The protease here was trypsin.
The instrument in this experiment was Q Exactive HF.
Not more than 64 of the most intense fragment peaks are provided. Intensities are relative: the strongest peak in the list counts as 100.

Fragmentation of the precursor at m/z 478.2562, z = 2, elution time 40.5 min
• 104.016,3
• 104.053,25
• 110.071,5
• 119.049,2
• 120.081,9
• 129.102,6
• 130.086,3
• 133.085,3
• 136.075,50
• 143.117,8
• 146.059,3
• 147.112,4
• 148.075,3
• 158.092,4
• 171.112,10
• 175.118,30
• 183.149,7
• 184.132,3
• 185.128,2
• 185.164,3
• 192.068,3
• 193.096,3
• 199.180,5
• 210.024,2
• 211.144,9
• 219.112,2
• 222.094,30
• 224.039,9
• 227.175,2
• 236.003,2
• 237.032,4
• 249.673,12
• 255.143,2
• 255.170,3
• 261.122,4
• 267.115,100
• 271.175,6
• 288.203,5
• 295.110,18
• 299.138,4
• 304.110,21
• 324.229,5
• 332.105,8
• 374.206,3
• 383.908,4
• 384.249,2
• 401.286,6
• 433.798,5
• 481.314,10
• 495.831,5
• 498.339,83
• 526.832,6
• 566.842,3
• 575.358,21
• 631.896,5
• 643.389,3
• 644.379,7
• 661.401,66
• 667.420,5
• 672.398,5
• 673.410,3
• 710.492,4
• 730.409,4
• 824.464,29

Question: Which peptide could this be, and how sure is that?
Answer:
1. MYYPLIR 0.99

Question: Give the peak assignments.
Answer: 104.053 M immonium, 136.075 Y immonium, 158.092 y1-NH3, 175.118 y1, 183.149 internal-PL-CO, 199.180 internal-LI-CO, 211.144 internal-PL, 227.175 internal-LI, 249.673 y4++, 261.122 internal-YP, 267.115 a2, 271.175 y2-NH3, 288.203 y2, 295.110 b2, 324.229 internal-PLI, 374.206 internal-YPL, 401.286 y3, 481.314 y4-NH3, 498.339 y4, 644.379 y5-NH3, 661.401 y5, 824.464 y6

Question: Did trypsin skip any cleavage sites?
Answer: Count: 0.

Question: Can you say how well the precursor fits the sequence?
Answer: Taking 478.2571 as the calculated m/z, the error equals -1.9 ppm.

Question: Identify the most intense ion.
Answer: The ion a2 accounts for m/z 267.115: the first 2 residues (MY), charge 1+, minus CO.

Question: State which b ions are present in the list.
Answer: b2.